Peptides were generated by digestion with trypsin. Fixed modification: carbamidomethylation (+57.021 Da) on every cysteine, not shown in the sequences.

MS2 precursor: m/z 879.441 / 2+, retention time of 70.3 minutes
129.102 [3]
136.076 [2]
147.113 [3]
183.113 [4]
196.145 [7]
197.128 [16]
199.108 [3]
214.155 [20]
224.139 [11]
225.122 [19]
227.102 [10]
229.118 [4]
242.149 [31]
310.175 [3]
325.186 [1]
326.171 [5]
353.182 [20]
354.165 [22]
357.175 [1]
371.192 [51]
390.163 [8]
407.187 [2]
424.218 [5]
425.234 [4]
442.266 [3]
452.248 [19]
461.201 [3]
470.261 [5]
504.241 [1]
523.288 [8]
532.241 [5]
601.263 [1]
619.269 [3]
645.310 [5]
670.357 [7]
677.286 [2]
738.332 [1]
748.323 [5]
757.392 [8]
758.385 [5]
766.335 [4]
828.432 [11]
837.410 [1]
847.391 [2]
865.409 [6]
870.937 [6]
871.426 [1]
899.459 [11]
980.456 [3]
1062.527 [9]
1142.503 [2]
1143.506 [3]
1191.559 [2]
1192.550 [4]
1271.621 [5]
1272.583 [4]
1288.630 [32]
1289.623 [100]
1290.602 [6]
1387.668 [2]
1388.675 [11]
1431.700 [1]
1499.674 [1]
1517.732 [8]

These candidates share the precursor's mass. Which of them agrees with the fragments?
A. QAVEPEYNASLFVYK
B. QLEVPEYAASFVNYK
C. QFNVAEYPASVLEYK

Answer: B
The b and y ion matches total 2 for A, 15 for B and 2 for C.

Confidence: 0.99
Explained peaks: 371.192 [b3], 1288.630 [y11], 242.149 [b2], 354.165 [b3-NH3], 353.182 [b3-H2O], 214.155 [a2], 452.248 [b4-H2O], 225.122 [b2-NH3], 197.128 [VP internal], 828.432 [y7], 899.459 [y8], 224.139 [b2-H2O], 227.102 [PE internal], 1062.527 [y9], 523.288 [y4], 390.163 [PEY internal], 757.392 [y6], 670.357 [y5], 870.937 [prec-NH3 2+], 532.241 [PEYAA internal], 470.261 [b4], 424.218 [y3], 326.171 [EVP internal], 229.118 [EV internal], 461.201 [PEYA internal], 310.175 [y2], 619.269 [PEYAAS internal], 147.113 [y1], 442.266 [a4], 199.108 [PE-CO internal], 129.102 [y1-H2O], 136.076 [immonium Y], 1387.668 [y12], 1191.559 [y10], 407.187 [y3-NH3]